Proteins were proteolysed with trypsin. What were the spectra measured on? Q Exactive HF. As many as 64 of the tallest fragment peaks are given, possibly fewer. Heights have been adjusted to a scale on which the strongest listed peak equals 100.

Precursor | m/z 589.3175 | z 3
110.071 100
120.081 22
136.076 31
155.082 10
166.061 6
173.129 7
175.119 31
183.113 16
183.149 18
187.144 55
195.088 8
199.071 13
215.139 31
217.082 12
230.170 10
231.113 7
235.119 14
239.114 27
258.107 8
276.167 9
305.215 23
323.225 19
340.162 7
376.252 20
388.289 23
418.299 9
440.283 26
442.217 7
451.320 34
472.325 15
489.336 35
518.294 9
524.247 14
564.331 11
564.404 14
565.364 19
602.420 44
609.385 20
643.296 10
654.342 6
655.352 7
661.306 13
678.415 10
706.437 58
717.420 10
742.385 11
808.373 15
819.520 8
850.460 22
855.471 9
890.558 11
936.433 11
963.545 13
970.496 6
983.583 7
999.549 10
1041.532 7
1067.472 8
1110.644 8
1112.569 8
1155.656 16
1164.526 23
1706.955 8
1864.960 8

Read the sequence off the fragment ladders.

The precursor ion at m/z 589.3175 carries charge 3+, so its neutral mass is 1764.931 Da.

For the y series, read from the C-terminus and start from water plus a proton (19.018):
y1 175.119: +156.101 = R
y ion 524.247: +349.128 = maybe W + Y; order not shown
y ion 661.306: +137.059 = H
y ion 808.373: +147.067 = F
y ion 936.433: +128.060 = Q
y ion 1067.472: +131.039 = M
y ion 1164.526: +97.054 = P
The whole peptide (MH+) lies 601.41 above the last y ion, matching a gap, not read here

Beginning at a proton (1.007), read the b ions from the N-terminus:
b1 376.252: +375.245 = A with the terminal +304.21
b2 489.336: +113.084 = L/I
b3 602.420: +113.084 = L/I

The steps fix (tmtpro)-ALLPMQFH[gap 349.128]R, where a mass stands for residues that they leave open. I and L are not distinguished.

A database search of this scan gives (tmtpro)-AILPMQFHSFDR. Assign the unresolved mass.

349.128 = SFD (calculated 349.127)
Total: 1764.931 Da calculated, 1764.931 Da from the precursor.

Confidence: almost certain, 99%
Fragment assignments: {"imm. H": 110.071, "imm. F": 120.081, "y1": 175.119, "intact tag": 305.215, "b1": 376.252, "b2": 489.336, "y4": 524.247, "b3": 602.420, "y5-H2O": 643.296, "y5": 661.306, "y6": 808.373, "y7": 936.433, "y8": 1067.472, "y9": 1164.526}